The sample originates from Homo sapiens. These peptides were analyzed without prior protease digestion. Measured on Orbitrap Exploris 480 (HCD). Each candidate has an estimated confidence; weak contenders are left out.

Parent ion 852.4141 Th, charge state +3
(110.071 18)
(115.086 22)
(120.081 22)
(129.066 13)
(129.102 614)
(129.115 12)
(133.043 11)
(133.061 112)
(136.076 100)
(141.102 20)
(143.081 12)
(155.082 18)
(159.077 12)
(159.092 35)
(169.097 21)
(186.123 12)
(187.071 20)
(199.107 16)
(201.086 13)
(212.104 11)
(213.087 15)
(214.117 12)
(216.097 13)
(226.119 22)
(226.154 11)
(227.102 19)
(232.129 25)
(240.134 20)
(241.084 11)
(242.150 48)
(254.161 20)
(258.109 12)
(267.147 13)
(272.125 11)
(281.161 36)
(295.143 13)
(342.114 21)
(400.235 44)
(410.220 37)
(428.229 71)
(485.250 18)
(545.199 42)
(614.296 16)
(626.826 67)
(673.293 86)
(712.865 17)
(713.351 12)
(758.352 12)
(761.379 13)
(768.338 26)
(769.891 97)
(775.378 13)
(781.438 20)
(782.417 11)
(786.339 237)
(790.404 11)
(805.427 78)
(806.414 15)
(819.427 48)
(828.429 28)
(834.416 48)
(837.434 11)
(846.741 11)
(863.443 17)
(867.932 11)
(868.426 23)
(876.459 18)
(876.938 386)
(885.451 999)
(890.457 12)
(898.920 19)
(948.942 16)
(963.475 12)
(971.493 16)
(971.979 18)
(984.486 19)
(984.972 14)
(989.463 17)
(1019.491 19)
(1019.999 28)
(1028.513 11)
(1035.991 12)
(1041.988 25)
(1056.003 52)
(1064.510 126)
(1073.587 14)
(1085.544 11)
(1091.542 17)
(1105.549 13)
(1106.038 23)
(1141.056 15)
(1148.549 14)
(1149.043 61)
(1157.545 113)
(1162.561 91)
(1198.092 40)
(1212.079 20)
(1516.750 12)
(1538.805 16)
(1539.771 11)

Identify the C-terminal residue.
N (asparagine).

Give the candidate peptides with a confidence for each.
(ac)-AKWGEGDPRWIVEERADATNVN (confidence 99%)

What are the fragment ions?
885.451 [y15^2+], 876.938 [y15-NH3^2+], 786.339 [b7], 1064.510 [y19^2+], 1157.545 [y20^2+], 133.061 [y1], 1162.561 [b20^2+], 428.229 [b3], 1149.043 [y20-NH3^2+], 1056.003 [y19-NH3^2+], 242.150 [b2], 400.235 [a3], 410.220 [b3-H2O], 159.092 [Imm-W], 1019.999 [b17^2+ isotope], 768.338 [b7-H2O], 232.129 [y2], 254.161 [internal PR], 781.438 [internal PRWIVE], 1212.079 [b21^2+], 187.071 [internal GE], 1019.491 [b17^2+], 485.250 [b4], 989.463 [y9], 614.296 [b5], 213.087 [internal DP], 1148.549 [y20-H2O^2+], 216.097 [internal TN], 775.378 [b13-NH3^2+], 1035.991 [y18^2+], 214.117 [y2-H2O], 129.115 [Imm-R], 159.077 [internal GE-CO], 1516.750 [y13], 258.109 [internal ADA], 846.741 [precursor-NH3^3+]